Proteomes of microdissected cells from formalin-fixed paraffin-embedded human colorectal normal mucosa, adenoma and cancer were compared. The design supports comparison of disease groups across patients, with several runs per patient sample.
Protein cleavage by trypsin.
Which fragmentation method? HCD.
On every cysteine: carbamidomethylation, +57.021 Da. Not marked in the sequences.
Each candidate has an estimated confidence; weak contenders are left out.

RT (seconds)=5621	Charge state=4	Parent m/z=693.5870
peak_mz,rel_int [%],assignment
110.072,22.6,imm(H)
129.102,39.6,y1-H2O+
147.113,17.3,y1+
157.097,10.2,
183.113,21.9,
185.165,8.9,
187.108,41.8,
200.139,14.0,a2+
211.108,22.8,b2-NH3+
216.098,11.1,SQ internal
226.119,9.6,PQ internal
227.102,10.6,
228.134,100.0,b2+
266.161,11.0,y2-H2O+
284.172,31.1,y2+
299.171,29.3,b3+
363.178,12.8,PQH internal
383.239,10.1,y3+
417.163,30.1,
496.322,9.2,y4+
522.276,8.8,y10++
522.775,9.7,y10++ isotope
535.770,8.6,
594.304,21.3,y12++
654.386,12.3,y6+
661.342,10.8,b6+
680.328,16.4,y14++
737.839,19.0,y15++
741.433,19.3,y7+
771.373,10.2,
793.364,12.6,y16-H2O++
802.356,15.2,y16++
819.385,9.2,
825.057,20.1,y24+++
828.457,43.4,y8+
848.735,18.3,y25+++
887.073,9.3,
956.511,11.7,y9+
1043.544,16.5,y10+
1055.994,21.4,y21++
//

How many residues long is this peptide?
Length: 27 residues.

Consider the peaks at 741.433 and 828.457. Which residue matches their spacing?
Peak-to-peak difference 87.024; matches serine (S), residue mass 87.032.

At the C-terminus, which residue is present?
It is lysine (K).

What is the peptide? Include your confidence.
LNAPQHPPVDVEDGDGSSQSSSALVHK (confident)